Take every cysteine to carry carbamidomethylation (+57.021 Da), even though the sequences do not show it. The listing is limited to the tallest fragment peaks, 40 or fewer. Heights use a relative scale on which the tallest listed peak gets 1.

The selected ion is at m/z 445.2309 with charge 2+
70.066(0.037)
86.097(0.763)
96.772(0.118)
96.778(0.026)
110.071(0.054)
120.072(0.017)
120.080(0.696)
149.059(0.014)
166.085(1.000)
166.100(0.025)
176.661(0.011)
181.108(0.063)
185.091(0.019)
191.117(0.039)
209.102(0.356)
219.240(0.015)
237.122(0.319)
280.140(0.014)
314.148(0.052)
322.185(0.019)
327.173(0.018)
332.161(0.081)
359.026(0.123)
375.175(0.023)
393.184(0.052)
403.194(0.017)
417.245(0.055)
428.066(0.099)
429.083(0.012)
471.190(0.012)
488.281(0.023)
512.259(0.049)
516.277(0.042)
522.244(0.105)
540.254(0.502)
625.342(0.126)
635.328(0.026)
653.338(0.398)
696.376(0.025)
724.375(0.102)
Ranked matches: {"HAPSFLAF": "98%"}
PTMs: none
Monoisotopic mass: 888.4494 Da
Bond coverage: 5 of 7
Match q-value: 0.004
Peptide ends: one end was not made by the enzyme
Residues whose order the peaks leave open: H1-A2, P3-S4
Ions assigned: y1 166.085 | y2 237.122 | b2 209.102 | b4 393.184 | b5 540.254 | b6 653.338 | b6^2+ 327.173 | b7 724.375 | b4-18 375.175 | b5-18 522.244 | b6-18 635.328 | a2 181.108 | a5 512.259 | a6 625.342 | a7 696.376 | int. PS 185.091 | int. PSF-18 314.148 | int. PSF 332.161 | int. APSF 403.194 | int. PSFLA 516.277 | imm. P 70.066 | imm. L/I 86.097 | imm. H 110.071 | imm. F 120.080

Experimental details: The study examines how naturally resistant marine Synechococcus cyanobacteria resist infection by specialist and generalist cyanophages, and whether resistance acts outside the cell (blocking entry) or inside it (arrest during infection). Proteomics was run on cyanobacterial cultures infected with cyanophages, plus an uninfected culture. The sample: organism: Synechococcus; treatment: cyanophage infection. The protease here was trypsin. Spectra from Q Exactive, fragmentation method HCD.